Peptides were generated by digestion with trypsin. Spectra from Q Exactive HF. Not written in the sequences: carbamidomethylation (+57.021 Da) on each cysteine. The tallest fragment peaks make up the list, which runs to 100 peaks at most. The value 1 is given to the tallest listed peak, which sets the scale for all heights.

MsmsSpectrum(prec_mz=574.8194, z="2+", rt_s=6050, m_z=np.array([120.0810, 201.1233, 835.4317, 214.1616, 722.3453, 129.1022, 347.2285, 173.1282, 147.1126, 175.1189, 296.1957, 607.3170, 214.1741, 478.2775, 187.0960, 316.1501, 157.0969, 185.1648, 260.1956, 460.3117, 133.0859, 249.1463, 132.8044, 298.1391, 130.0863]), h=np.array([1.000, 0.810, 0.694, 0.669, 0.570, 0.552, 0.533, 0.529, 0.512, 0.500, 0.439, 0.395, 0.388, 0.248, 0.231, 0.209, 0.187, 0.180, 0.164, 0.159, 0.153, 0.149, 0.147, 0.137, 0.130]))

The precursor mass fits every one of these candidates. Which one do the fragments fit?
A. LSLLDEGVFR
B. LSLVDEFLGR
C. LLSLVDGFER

Choose A, LSLLDEGVFR. Matching b and y ions: 6 for A, 3 for B and 3 for C.

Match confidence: firm, 99%
Assigned peaks: 120.0810: imm. F; 201.1233: b2; 835.4317: y7; 722.3453: y6; 129.1022: internal GV-CO; 173.1282: a2; 175.1189: y1; 296.1957: b3-H2O; 607.3170: y5; 478.2775: y4; 157.0969: internal GV